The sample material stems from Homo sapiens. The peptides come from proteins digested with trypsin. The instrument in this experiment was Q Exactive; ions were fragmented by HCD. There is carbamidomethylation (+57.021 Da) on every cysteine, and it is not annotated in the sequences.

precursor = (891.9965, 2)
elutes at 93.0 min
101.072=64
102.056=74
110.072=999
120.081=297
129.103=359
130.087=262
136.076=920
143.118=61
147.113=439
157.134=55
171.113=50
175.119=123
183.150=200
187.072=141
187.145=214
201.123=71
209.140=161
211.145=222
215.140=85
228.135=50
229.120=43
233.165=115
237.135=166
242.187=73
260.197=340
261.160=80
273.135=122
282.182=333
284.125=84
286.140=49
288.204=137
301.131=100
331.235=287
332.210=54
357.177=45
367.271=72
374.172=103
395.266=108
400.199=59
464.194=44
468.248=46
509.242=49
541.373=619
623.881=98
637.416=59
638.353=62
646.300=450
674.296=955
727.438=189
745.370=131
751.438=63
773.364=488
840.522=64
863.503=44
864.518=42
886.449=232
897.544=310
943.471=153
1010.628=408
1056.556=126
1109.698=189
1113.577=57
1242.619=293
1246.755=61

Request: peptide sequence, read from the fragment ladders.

Since the precursor at m/z 891.9965 has charge 2+, its neutral mass is 1781.978 Da.

y ions in order from the C-terminus, measured from water plus a proton (19.018):
y1 147.113: +128.095 = K
y2 260.197: +113.084 = L/I
y3 331.235: +71.038 = A
y5 541.373: +210.138 = tentatively L/I + P, order unknown
y(n) 727.438: +186.065 = tentatively W, or A + D, or E + G, order unknown
y(n) 840.522: +113.084 = L/I
y(n) 897.544: +57.022 = G
y(n) 1010.628: +113.084 = L/I
y(n) 1109.698: +99.070 = V
y(n) 1246.755: +137.057 = H
From: last y ion; to: whole peptide (MH+); difference: 536.23 = a stretch that the mass alone does not identify

b ladder, read from the N-terminal end, beginning with a proton (1.007):
b(n) 374.172: +373.165 = a stretch that the mass alone does not identify
b(n) 674.296: +300.124 = tentatively H + Y, or N + W, order unknown
b(n) 773.364: +99.068 = V
b(n) 886.449: +113.085 = L/I
b(n) 943.471: +57.022 = G
b(n) 1056.556: +113.085 = L/I
b(n) 1113.577: +57.021 = G
b(n) 1242.619: +129.042 = E

Across the two ladders, b 374.172 to the complement of y 1246.755: 163.07 = Y

Partial sequence: {373.165}YHVLGLGE{210.138}ALK. Leu and Ile weigh the same, so both are written L.

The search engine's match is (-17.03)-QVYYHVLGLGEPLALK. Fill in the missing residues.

(-17.03)-QVY accounts for the 373.165 gap (calc. 373.164).
PL accounts for the 210.138 gap (calc. 210.137).
Total: 1781.972 Da calculated, 1781.978 Da from the precursor.

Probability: 0.99
Fragment assignments: 101.072 -> Q immonium; 102.056 -> E immonium; 110.072 -> H immonium; 129.103 -> y1-18; 130.087 -> y1-17; 136.076 -> Y immonium; 143.118 -> LG-28 internal; 147.113 -> y1; 171.113 -> LG internal; 183.150 -> PL-28 internal; 187.072 -> GE internal; 209.140 -> HV-28 internal; 211.145 -> PL internal; 228.135 -> GLG internal; 237.135 -> HV internal; 242.187 -> y2-18; 260.197 -> y2; 273.135 -> YH-28 internal; 282.182 -> PLA internal; 284.125 -> GEP internal; 301.131 -> YH internal; 331.235 -> y3; 357.177 -> GLGE internal; 374.172 -> b3; 395.266 -> PLAL internal; 400.199 -> YHV internal; 464.194 -> YYH internal; 541.373 -> y5; 623.881 -> y12^2+; 646.300 -> a5; 674.296 -> b5; 727.438 -> y7; 745.370 -> a6; 773.364 -> b6; 840.522 -> y8; 886.449 -> b7; 897.544 -> y9; 943.471 -> b8; 1010.628 -> y10; 1056.556 -> b9; 1109.698 -> y11; 1113.577 -> b10; 1242.619 -> b11; 1246.755 -> y12